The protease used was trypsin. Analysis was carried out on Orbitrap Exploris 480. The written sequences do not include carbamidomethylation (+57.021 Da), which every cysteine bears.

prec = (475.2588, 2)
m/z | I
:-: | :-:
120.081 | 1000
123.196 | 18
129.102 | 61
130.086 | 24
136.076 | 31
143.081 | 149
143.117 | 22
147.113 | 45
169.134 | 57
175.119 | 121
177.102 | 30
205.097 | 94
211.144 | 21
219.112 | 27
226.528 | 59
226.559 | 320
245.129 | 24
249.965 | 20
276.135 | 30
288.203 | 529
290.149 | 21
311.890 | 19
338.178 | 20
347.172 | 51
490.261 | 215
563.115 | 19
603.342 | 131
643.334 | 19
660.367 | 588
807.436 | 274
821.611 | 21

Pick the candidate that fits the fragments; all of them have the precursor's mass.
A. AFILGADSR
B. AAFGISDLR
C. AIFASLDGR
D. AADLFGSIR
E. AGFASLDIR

Which one? B, AAFGISDLR.

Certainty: high
Peak annotations: {"175.12": "y1", "288.20": "y2", "490.26": "y4", "603.34": "y5", "660.37": "y6", "807.44": "y7", "143.08": "b2", "290.15": "b3", "347.17": "b4", "643.33": "y6-NH3", "177.10": "internal FG-CO", "205.10": "internal FG", "219.11": "internal AF", "276.14": "internal AFG", "120.08": "immonium F"}